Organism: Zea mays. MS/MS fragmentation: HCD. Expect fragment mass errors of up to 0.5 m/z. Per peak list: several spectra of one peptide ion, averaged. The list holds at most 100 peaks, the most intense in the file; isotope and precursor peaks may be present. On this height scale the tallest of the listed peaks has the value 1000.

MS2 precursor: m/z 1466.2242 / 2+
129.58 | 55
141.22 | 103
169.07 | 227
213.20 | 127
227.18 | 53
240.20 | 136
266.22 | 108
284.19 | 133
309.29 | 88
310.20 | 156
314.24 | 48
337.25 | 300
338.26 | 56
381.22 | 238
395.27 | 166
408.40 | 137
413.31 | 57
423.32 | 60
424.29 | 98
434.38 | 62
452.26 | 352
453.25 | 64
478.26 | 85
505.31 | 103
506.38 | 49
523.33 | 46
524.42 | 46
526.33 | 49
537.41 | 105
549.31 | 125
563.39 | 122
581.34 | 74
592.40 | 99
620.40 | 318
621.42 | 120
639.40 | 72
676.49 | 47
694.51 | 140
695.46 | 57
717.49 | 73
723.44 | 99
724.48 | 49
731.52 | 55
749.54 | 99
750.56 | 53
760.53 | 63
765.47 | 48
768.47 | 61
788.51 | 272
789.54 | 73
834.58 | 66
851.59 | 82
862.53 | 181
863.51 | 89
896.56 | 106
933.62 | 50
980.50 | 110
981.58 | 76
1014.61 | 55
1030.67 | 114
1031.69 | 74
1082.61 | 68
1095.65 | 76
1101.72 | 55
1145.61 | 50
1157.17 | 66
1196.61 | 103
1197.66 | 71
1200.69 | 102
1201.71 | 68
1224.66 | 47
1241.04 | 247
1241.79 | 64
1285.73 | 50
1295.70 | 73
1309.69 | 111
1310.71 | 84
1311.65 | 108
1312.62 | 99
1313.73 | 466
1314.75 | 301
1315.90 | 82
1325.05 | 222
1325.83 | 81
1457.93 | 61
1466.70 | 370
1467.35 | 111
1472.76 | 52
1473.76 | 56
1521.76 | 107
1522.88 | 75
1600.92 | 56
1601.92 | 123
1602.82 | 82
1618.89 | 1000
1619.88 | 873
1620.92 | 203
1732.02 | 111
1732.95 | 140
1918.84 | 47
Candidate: APDPAPAPAPESVLPPLSEDEQWNLYK (confidence 99%)
Backbone bonds with an ion: 22 of 26
Peak assignments: 141.22 a2 | 169.07 b2 | 266.22 b3-H2O | 284.19 b3 | 310.20 y2 | 381.22 b4 | 423.32 y3 | 424.29 a5 | 434.38 b5-H2O | 452.26 b5 | 453.25 b5 isotope | 537.41 y4 | 549.31 b6 | 592.40 a7 | 620.40 b7 | 621.42 b7 isotope | 717.49 b8 | 723.44 y5 | 724.48 y5 isotope | 760.53 a9 | 788.51 b9 | 789.54 b9 isotope | 834.58 y6-NH3 | 851.59 y6 | 980.50 y7 | 981.58 y7 isotope | 1014.61 b11 | 1095.65 y8 | 1101.72 b12 | 1200.69 b13 | 1201.71 b13 isotope | 1224.66 y9 | 1285.73 a14 | 1295.70 b14-H2O | 1311.65 y10 | 1312.62 y10 isotope | 1313.73 b14 | 1314.75 b14 isotope | 1325.05 y24^2+ | 1521.76 y12 | 1522.88 y12 isotope | 1600.92 y13-H2O | 1618.89 y13 | 1619.88 y13 isotope | 1620.92 b17 | 1732.02 y14 | 1732.95 y14 isotope